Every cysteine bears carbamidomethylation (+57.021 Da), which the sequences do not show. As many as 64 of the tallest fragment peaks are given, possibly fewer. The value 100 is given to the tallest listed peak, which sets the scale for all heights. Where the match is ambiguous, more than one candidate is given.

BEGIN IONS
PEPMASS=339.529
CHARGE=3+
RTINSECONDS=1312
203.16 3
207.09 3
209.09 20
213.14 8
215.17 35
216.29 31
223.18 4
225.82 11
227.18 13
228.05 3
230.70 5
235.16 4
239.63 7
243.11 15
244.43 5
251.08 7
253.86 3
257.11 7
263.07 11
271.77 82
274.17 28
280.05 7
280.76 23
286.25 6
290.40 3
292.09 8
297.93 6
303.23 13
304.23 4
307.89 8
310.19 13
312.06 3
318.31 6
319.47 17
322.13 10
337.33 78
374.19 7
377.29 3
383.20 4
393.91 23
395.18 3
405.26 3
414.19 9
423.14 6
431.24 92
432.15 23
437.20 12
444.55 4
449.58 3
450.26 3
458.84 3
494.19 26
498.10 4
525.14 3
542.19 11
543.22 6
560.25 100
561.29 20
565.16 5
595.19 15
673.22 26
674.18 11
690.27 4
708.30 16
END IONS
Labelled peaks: y2 +KR = 303.23, y3 +A = 374.19, y4 +G = 431.24, y5 +E = 560.25, y5++ = 280.76, y6 +L = 673.22, y6++ = 337.33, y7++ +L = 393.91, y7+++ = 263.07, b6++ = 322.13, y5-H2O++ = 271.77, y4 isotope = 432.15, y5 isotope = 561.29, y6 isotope = 674.18
Rank 1: ETLLEGAKR, almost certain, 99%
PTMs: none; Chemical formula: C43H77N13O15; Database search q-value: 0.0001; Protein's organism: Bacillus subtilis; Order not fixed by the main ion series: E1-T2, K8-R9

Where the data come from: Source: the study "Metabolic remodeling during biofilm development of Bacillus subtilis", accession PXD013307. Species: Bacillus subtilis subsp. subtilis NCIB 3610 = ATCC 6051 = DSM 10. The sample: strain: NCIB 3610; material: pellicle biofilm cells; time: 32 h. Proteins were proteolysed with trypsin. The method of fragmentation was HCD. Fragments were measured at unit resolution, so match them within 0.5 m/z.